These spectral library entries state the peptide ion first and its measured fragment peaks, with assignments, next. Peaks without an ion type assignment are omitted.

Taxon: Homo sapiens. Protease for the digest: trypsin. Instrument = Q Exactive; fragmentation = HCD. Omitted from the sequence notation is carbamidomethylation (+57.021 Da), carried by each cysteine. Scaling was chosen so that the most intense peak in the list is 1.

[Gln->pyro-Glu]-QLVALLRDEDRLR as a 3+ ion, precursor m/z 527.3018
    112.087(0.07) (imm(R-NH3))
    175.119(0.73) (y1)
    197.128(0.33) (a2)
    222.656(0.39) (y3++)
    280.169(1.00) (y4++)
    288.202(0.10) (y2)
    296.196(0.09) (a3)
    324.191(0.38) (b3)
    335.684(0.08) (y5-H2O++)
    344.690(0.89) (y5++)
    395.228(0.20) (b4)
    402.203(0.06) (y6++)
    536.795(0.10) (y8++)
    584.824(0.39) (y9-NH3++)
    619.850(0.13) (y10-H2O++)
    620.342(0.89) (y10-NH3++)
    628.854(0.26) (y10++)
    646.849(0.25) (b11++)
    669.875(0.10) (y11-NH3++)
    892.520(0.65) (b8)
    993.567(0.11) (a9)
    1021.568(0.36) (b9)
Estimated confidence: 99%

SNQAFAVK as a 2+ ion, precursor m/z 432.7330
    101.071(0.26) (imm(Q))
    120.081(0.25) (imm(F))
    129.102(1.00) (y1-H2O)
    130.086(0.56) (y1-NH3)
    147.113(0.96) (y1)
    174.087(0.07) (a2)
    184.071(0.07) (b2-H2O)
    185.056(0.29) (b2-NH3)
    200.102(0.09) (int. QA)
    202.082(0.40) (b2)
    219.112(0.25) (int. AF)
    243.108(0.04) (int. NQ)
    246.181(0.36) (y2)
    290.150(0.34) (int. AFA)
    313.114(0.20) (b3-NH3)
    317.218(0.47) (y3)
    330.144(0.21) (b3)
    347.170(0.10) (int. QAF)
    373.186(0.07) (a4)
    384.150(0.08) (b4-NH3)
    389.217(0.04) (y7++)
    401.181(0.20) (b4)
    418.206(0.12) (int. QAFA)
    464.286(0.56) (y4)
    535.323(0.46) (y5)
    646.355(0.30) (y6-NH3)
    663.382(0.32) (y6)
    777.427(0.03) (y7)
Estimated confidence: 99%